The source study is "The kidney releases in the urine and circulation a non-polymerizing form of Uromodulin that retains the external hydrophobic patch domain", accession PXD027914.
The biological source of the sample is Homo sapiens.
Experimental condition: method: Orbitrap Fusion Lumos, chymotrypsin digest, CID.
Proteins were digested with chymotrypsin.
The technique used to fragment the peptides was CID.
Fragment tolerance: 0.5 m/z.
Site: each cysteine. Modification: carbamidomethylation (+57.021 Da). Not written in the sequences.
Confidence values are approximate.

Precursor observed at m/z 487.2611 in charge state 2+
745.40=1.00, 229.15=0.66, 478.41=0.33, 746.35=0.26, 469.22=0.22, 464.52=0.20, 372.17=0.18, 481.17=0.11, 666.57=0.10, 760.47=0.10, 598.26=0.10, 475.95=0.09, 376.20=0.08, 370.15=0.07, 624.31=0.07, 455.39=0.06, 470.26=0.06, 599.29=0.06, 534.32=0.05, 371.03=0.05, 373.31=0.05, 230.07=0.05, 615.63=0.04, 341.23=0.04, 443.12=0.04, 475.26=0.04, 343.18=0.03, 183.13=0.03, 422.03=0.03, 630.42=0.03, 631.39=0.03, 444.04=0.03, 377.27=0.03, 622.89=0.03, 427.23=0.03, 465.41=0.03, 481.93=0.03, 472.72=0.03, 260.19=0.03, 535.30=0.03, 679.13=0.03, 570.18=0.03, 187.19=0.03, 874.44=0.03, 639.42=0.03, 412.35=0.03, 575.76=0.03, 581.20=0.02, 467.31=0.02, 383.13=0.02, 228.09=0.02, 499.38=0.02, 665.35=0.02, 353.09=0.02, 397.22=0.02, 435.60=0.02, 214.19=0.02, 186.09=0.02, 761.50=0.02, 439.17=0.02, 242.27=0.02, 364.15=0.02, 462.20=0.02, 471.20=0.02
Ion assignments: 229.15 is y2, 376.20 is y3, 475.26 is y4, 760.47 is y6, 874.44 is y7, 214.19 is b2, 343.18 is b3, 499.38 is b4, 598.26 is b5, 745.40 is b6, 481.17 is b4-18, 186.09 is a2, 372.17 is y6-18^2 or y6-17^2, 478.41 is precursor-18^2, 377.27 is y3+i, 746.35 is b6+i, 761.50 is y6+i
Top candidate: VNERVM[+15.9949]PI
P(correct): 99%
Molecular formula: C41H72N12O13S | Precursor error: +1.4 ppm | Cleavages seen: 6 of 7 | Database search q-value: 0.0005 | Specificity: one end was not made by the enzyme | Residues whose order the peaks leave open: P7-I8